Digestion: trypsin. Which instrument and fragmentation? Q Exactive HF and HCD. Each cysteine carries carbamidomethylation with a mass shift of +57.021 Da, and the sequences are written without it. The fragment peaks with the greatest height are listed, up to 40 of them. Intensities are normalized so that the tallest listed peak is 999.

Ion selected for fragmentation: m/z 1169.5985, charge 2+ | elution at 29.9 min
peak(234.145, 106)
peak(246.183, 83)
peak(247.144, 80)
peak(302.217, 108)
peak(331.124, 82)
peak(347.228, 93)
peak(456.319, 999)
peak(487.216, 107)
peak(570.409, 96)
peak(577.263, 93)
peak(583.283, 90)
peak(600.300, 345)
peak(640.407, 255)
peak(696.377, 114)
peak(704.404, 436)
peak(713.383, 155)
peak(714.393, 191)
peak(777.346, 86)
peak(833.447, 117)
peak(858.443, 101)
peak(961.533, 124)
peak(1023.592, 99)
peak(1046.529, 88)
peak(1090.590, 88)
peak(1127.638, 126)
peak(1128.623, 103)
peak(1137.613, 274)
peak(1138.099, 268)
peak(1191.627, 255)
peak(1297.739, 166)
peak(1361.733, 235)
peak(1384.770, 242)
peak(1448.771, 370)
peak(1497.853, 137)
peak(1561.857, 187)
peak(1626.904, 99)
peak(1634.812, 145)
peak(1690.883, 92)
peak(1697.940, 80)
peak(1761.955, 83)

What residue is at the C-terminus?
Residue: lysine (K).

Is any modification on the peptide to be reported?
Yes, report oxidation on M18.

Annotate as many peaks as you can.
mz,ion
234.145,y2
347.228,y3
704.404,y6
833.447,y7
961.533,y8
1090.590,y9
1191.627,y10
1361.733,y12
1448.771,y13
1561.857,y14
1690.883,y15
1761.955,y16
1046.529,y19++
247.144,b2
577.263,b5
777.346,b7
1634.812,b15
640.407,y6-CH4SO
1127.638,y10-CH4SO
1297.739,y12-CH4SO
1384.770,y13-CH4SO
1497.853,y14-CH4SO
1626.904,y15-CH4SO
1697.940,y16-CH4SO
331.124,int. SNE

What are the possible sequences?
1. VFSNEAELSGITEKEPLM(ox)LSK: 99%

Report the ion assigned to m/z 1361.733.
The m/z 1361.733 peak is y12, meaning the last 12 residues (GITEKEPLMLSK), charge 1+.